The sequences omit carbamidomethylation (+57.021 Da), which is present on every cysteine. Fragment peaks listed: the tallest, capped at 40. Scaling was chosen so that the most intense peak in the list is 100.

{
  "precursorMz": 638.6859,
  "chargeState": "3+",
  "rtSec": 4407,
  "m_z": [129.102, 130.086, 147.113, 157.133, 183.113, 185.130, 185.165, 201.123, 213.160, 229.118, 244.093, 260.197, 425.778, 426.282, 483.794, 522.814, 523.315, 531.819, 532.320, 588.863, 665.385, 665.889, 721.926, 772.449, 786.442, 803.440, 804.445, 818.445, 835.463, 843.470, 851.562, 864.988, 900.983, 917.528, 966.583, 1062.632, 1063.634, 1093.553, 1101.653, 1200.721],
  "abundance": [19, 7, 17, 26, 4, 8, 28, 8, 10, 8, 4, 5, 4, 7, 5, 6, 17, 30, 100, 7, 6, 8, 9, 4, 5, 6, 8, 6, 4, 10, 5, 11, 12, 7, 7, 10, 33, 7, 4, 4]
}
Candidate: LDNELEVEDLKELVKK, high
Mods: none
Calculated mass: 1913.0357 Da
Explained intensity: 24%
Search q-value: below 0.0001
Measured neutral mass: 1913.036 Da
Peak annotations:
y1-H2O	129.10
y1-NH3	130.09
y1	147.11
a2	201.12
b2	229.12
y11^2+	665.39
y11^2+ 13C	665.89
y12^2+	721.93
y13^2+	786.44
y14^2+	843.47
y15^2+	900.98
y9	1101.65
y10	1200.72

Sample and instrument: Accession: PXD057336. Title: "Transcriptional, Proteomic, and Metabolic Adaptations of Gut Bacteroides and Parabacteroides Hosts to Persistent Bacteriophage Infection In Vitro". Protease: trypsin. Spectra were recorded on Orbitrap Exploris 480 using HCD fragmentation.